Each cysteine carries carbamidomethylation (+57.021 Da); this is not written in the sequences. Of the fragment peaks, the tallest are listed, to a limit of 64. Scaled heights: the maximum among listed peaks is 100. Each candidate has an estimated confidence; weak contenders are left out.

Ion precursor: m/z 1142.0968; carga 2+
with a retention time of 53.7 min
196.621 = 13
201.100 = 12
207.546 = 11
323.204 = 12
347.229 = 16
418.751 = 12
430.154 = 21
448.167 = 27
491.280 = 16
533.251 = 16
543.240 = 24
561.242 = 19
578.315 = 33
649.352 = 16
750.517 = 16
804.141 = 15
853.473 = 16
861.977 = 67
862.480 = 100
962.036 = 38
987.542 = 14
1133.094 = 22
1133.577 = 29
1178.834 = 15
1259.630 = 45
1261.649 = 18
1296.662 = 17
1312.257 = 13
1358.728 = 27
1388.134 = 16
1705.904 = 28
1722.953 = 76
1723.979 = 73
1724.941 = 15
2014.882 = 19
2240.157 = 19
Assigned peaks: y3 (347.229); b5-H2O (430.154); b5 (448.167); y5 (491.280); b6-H2O (543.240); b6 (561.242); y6 (578.315); y7 (649.352); y18-NH3^2+ (853.473); y18^2+ (861.977); y18^2+ M+1 (862.480); y20^2+ (962.036); y11 (987.542); precursor-H2O^2+ (1133.094); precursor-NH3^2+ (1133.577); b13 (1296.662); y14 (1358.728); b18 (1705.904); y18 (1722.953)
Top hit: SSADSLPGPISRQPLGAASGSSLK
ID confidence: strong
PTMs: none; Formula: C96H163N29O35; Precursor mass error: -3.3 ppm; Share of listed intensity explained: 64%; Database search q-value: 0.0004; Source protein: Nuclear receptor coactivator 5 (Ncoa5, Q91W39); Observed mass: 2282.179 Da

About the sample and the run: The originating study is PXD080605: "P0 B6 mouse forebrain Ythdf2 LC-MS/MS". The sample analysed here came from Mus musculus. Sample conditions: strain: C57BL/6; material: forebrain; time: postnatal day 0; genotype: Mettl14 conditional knockout (Nestin-Cre); treatment: Ythdf2 antibody pull-down; extract: co-immunoprecipitation, in-gel digest. The digestion used trypsin. Instrument: Q Exactive Plus; fragmentation: HCD.